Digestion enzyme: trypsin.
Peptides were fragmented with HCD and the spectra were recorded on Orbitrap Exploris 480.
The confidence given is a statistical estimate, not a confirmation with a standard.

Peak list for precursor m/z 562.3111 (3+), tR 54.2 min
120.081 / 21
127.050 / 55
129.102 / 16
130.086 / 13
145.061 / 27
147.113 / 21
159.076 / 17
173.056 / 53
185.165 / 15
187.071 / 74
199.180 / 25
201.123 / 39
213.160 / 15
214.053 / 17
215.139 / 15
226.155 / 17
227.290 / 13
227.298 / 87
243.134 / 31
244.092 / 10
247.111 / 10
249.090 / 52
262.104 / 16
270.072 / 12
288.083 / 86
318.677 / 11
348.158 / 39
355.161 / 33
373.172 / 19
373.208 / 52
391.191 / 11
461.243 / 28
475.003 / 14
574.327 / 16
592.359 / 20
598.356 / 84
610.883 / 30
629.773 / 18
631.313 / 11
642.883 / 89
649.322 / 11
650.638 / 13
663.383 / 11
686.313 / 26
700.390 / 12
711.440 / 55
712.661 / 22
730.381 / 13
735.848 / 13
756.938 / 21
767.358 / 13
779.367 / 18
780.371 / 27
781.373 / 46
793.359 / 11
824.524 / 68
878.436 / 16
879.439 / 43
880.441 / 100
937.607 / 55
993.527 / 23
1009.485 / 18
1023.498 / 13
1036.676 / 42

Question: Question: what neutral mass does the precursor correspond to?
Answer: Evaluating 3 × (m/z − 1.00728) gives 1683.911 Da.

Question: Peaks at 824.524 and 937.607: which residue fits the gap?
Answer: gap=113.083; residue=leucine or isoleucine (L/I); residue mass=113.084

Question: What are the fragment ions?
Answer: 147.113 -> y1 +K; 373.208 -> y3 +PE; 598.356 -> y5 +PK; 711.440 -> y6 +L; 824.524 -> y7 +I; 937.607 -> y8 +L; 1036.676 -> y9 +V; 592.359 -> y10²⁺ +M[+15.9949]; 642.883 -> y11²⁺ +T; 756.938 -> y13²⁺ +DI; 173.056 -> b2 +GD; 288.083 -> b3 +D; 129.102 -> y1-H2O; 130.086 -> y1-NH3; 610.883 -> y11-CH4SO²⁺; 270.072 -> b3-H2O; 145.061 -> a2; 348.158 -> int(TM[+15.9949]V); 461.243 -> int(ITM[+15.9949]V)

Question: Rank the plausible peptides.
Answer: GDDITM[+15.9949]VLILPKPEK [99%]